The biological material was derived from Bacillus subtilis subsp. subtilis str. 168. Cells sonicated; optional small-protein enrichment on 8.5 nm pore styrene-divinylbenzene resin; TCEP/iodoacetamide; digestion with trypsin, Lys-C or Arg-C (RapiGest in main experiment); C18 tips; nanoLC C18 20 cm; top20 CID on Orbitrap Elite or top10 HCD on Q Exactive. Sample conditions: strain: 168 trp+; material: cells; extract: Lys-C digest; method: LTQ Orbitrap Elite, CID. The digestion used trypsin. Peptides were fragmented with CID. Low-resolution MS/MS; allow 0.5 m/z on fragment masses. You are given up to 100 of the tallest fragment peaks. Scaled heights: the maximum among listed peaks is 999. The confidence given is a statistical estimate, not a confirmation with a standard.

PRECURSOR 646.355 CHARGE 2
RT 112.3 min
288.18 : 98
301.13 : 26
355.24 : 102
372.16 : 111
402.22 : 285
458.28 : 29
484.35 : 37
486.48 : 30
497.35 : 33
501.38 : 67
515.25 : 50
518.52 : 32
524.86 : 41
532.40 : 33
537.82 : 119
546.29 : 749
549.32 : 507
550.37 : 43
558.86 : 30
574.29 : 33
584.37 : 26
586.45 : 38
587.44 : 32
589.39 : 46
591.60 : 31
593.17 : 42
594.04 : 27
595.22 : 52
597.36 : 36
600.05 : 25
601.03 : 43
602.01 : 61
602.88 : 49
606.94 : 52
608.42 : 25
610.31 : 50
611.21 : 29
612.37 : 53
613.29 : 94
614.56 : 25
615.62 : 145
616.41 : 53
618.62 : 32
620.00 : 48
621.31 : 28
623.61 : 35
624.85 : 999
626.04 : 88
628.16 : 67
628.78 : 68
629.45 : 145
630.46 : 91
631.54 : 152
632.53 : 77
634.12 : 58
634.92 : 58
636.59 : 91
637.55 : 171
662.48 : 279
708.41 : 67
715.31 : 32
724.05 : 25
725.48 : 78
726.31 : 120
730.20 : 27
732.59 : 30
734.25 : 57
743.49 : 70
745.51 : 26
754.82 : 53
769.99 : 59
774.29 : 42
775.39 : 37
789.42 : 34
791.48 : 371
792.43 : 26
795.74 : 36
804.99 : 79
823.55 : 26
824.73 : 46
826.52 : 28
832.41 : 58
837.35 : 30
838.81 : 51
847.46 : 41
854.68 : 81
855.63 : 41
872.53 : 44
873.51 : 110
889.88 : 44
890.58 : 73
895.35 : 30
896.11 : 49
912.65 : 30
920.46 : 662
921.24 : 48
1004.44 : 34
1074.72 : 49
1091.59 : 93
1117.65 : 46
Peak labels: none made
Best match: none found
Measured neutral mass: 1290.695 Da